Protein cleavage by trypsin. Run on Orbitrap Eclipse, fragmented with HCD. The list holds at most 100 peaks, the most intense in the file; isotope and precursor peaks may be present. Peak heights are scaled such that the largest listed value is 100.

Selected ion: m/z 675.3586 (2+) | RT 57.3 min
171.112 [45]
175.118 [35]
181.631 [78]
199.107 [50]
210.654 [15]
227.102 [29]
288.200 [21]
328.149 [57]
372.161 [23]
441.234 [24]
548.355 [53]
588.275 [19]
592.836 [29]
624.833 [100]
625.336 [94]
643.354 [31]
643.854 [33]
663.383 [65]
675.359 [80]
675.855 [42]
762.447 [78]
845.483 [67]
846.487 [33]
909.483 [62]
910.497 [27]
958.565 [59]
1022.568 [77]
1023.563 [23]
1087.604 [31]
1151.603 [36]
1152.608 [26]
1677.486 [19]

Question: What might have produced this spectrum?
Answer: TPELM[+15.9949]VDFIIR
Probability correct: 0.99

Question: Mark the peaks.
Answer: a2 at 171.112, y1 at 175.118, b2 at 199.107, int(PE) at 227.102, y2 at 288.200, b3 at 328.149, b4 at 441.234, y4 at 548.355, y10-CH4SO^2 at 592.836, y10^2 at 624.833, y10^2 isotope at 625.336, parent-CH4SO^2 at 643.354, parent-CH4SO^2 isotope at 643.854, y5 at 663.383, parent^2 at 675.359, parent^2 isotope at 675.855, y6 at 762.447, y7-CH4SO at 845.483, y7-CH4SO isotope at 846.487, y7 at 909.483, y8-CH4SO at 958.565, y8 at 1022.568, y8 isotope at 1023.563, y9-CH4SO at 1087.604, y9 at 1151.603, y9 isotope at 1152.608

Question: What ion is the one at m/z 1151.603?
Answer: m/z: 1151.603 | Ion: y9 | Description: the last 9 residues (ELMVDFIIR), charge 1+